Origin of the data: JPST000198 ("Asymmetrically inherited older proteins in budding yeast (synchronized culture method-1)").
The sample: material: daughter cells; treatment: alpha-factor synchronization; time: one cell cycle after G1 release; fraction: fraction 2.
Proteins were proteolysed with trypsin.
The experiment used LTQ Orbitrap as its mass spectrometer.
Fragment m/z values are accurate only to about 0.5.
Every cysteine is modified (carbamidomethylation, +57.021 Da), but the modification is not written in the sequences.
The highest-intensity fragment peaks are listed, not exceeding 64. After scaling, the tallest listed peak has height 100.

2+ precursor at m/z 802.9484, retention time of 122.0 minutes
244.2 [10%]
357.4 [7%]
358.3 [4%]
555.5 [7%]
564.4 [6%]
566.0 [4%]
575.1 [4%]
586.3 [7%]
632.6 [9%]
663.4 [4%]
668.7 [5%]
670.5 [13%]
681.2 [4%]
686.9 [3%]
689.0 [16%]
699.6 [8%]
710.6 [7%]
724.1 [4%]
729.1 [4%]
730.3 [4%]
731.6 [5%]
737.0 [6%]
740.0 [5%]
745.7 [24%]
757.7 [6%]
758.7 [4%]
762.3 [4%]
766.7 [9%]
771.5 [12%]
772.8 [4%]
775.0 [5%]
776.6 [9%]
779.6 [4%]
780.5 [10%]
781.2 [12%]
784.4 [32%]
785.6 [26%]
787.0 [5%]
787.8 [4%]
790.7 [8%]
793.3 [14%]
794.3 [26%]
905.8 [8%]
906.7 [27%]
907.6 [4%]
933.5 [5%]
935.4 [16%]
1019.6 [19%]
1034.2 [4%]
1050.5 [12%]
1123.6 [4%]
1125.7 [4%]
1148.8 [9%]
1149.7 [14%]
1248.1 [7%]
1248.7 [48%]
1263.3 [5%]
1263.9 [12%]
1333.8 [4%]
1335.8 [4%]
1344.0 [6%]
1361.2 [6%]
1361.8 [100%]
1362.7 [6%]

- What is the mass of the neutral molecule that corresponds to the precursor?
  From (m/z − 1.00728) × 2 we get 1603.882 Da.

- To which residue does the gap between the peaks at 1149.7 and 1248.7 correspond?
  Delta = 99.0; match: valine (V) (residue mass 99.1).

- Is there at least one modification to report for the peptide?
  No, nothing to report.

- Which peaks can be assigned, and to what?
  244.2 y2, 357.4 y3, 555.5 y5, 670.5 y6, 906.7 y8, 1019.6 y9, 1148.8 y10, 1263.9 y11, 632.6 y11²⁺, 689.0 y12²⁺, 745.7 y13²⁺, 586.3 b5, 699.6 b6, 935.4 b8, 1050.5 b9, 1149.7 b10, 1248.7 b11, 1361.8 b12, 681.2 b6-H2O, 780.5 b7-H2O, 1333.8 a12, 794.3 p-H2O²⁺, 1362.7 b12+i

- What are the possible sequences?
  DLIDEIVHDVVLPK
Conf.: very high, 99%

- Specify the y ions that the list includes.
  y2, y3, y5, y6, y8, y9, y10, y11, y12 and y13.

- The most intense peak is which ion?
  At m/z 1361.8 the ion is b12, which denotes the first 12 residues (DLIDEIVHDVVL), charge 1+.